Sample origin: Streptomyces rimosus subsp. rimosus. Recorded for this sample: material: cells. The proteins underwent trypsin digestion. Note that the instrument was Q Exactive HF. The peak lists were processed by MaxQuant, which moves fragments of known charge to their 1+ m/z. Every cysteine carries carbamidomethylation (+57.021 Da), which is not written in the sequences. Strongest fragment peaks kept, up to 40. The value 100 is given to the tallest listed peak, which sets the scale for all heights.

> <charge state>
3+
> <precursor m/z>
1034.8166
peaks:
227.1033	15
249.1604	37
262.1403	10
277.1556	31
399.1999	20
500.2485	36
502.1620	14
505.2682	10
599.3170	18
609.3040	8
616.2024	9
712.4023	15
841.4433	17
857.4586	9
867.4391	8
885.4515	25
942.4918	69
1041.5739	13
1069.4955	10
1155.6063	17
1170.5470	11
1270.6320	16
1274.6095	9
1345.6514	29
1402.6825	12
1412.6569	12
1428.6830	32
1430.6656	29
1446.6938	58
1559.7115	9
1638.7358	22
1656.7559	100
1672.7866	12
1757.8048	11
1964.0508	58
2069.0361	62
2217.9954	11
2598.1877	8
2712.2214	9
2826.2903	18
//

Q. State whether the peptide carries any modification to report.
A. Nope.

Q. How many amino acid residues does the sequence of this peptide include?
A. 27 residues in total.

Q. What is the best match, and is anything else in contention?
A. LYLDVGSHPEYATPECDNVTELVTHDK
Estimated probability: 99%
Lower-ranked matches: n/a

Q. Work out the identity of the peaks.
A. 262.1403 -> y2; 399.1999 -> y3; 500.2485 -> y4; 599.3170 -> y5; 712.4023 -> y6; 841.4433 -> y7; 942.4918 -> y8; 1155.6063 -> y10; 1270.6320 -> y11; 1430.6656 -> y12; 1559.7115 -> y13; 1656.7559 -> y14; 1757.8048 -> y15; 2217.9954 -> y19; 2598.1877 -> y23; 2826.2903 -> y25; 277.1556 -> b2; 505.2682 -> b4; 885.4515 -> b8; 1274.6095 -> b11; 1345.6514 -> b12; 1446.6938 -> b13; 1672.7866 -> b15; 1412.6569 -> y12-H2O; 1638.7358 -> y14-H2O; 867.4391 -> b8-H2O; 1428.6830 -> b13-H2O; 249.1604 -> a2; 857.4586 -> a8; 227.1033 -> PE internal; 502.1620 -> PECD internal; 616.2024 -> PECDN internal

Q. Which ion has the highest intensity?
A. Identity of m/z 1656.7559: y14 - the last 14 residues (PECDNVTELVTHDK), charge 1+.

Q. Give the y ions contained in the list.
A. y2, y3, y4, y5, y6, y7, y8, y10, y11, y12, y13, y14, y15, y19, y23 and y25.